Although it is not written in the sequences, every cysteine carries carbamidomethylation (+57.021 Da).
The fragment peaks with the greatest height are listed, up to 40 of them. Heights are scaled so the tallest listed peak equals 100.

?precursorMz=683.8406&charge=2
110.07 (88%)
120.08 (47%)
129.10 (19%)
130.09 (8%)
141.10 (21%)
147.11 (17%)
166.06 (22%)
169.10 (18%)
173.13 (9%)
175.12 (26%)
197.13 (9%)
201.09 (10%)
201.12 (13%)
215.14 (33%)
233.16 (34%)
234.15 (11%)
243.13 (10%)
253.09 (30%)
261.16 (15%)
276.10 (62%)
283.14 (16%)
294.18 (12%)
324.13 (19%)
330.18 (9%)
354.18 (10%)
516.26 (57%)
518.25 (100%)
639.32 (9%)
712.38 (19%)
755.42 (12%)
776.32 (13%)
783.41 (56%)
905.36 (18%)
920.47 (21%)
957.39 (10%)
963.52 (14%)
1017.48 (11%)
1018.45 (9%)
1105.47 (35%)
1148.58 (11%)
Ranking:
- RPFDPVAHDLEA | confident, 99%
Theoretical neutral mass: 1365.6677 Da; Precursor mass error: -0.8 ppm; Stretches of unproven order: R1-D4, P5-V6
Fragment assignments:
110.07 (88%) [immonium H]
120.08 (47%) [immonium F]
129.10 (19%) [unassigned]
130.09 (8%) [unassigned]
141.10 (21%) [unassigned]
147.11 (17%) [unassigned]
166.06 (22%) [unassigned]
169.10 (18%) [unassigned]
173.13 (9%) [unassigned]
175.12 (26%) [unassigned]
197.13 (9%) [int. PV]
201.09 (10%) [y2-H2O]
201.12 (13%) [unassigned]
215.14 (33%) [int. LE-CO]
233.16 (34%) [unassigned]
234.15 (11%) [unassigned]
243.13 (10%) [int. LE]
253.09 (30%) [int. HD]
261.16 (15%) [unassigned]
276.10 (62%) [unassigned]
283.14 (16%) [unassigned]
294.18 (12%) [unassigned]
324.13 (19%) [int. AHD]
330.18 (9%) [unassigned]
354.18 (10%) [unassigned]
516.26 (57%) [b4]
518.25 (100%) [b9++]
639.32 (9%) [b11++]
712.38 (19%) [b6]
755.42 (12%) [a7]
776.32 (13%) [unassigned]
783.41 (56%) [b7]
905.36 (18%) [unassigned]
920.47 (21%) [b8]
957.39 (10%) [unassigned]
963.52 (14%) [unassigned]
1017.48 (11%) [b9-H2O]
1018.45 (9%) [unassigned]
1105.47 (35%) [unassigned]
1148.58 (11%) [b10]

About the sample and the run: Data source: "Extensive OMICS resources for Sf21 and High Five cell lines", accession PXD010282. The study covers Spodoptera frugiperda and Trichoplusia ni. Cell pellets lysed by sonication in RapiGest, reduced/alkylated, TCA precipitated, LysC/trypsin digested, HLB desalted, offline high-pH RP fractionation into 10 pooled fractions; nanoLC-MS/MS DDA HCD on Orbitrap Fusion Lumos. Experimental condition: strain: Sf21; material: cells; extract: tryptic peptides, high pH reversed-phase prefractionated; method: MaxQuant Andromeda peak list, HCD FTMS. Protease for the digest: trypsin. Fragment peaks have been charge-reduced to 1+ wherever their charge could be determined.